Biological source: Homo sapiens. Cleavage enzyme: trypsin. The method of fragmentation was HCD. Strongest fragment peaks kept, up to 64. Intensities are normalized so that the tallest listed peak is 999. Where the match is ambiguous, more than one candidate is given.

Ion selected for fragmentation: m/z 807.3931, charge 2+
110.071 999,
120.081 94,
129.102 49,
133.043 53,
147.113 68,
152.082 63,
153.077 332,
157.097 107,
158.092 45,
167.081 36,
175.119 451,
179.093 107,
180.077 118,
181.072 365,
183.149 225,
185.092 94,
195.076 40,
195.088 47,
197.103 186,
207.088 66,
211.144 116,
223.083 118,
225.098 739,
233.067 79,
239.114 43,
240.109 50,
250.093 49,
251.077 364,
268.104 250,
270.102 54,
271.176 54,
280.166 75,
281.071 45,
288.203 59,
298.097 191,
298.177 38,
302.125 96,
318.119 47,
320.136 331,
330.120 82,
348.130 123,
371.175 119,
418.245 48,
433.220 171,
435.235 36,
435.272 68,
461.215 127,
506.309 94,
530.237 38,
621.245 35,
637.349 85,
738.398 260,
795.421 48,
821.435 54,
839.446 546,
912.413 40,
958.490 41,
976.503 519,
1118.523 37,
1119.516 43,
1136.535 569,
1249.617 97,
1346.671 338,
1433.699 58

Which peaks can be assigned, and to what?
175.119 is y1 +R; 288.203 is y2 +L; 435.272 is y3 +F; 506.309 is y4 +A; 637.349 is y5 +M; 738.398 is y6 +T; 839.446 is y7 +T; 976.503 is y8 +H; 1136.535 is y9 +C[Carbamidomethyl]; 1249.617 is y10 +I; 1346.671 is y11 +P; 1433.699 is y12 +S; 181.072 is b1 +[Carbamyl]-H; 268.104 is b2 +S; 158.092 is y1-NH3; 271.176 is y2-NH3; 418.245 is y3-NH3; 821.435 is y7-H2O; 958.490 is y8-H2O; 1118.523 is y9-H2O; 1119.516 is y9-NH3; 250.093 is b2-H2O; 153.077 is a1; 240.109 is a2; 157.097 is internal-SP-CO; 167.081 is internal-SP-H2O; 183.149 is internal-PI-CO; 185.092 is internal-SP; 211.144 is internal-PI; 239.114 is internal-HT; 270.102 is internal-C[Carbamidomethyl]H-CO; 280.166 is internal-SPI-H2O; 298.097 is internal-C[Carbamidomethyl]H; 298.177 is internal-SPI; 371.175 is internal-PIC[Carbamidomethyl]; 110.071 is H immonium; 120.081 is F immonium; 133.043 is C(cam) immonium

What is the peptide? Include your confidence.
[Carbamyl]-HSPIC[Carbamidomethyl]HTTMAFLR, 99%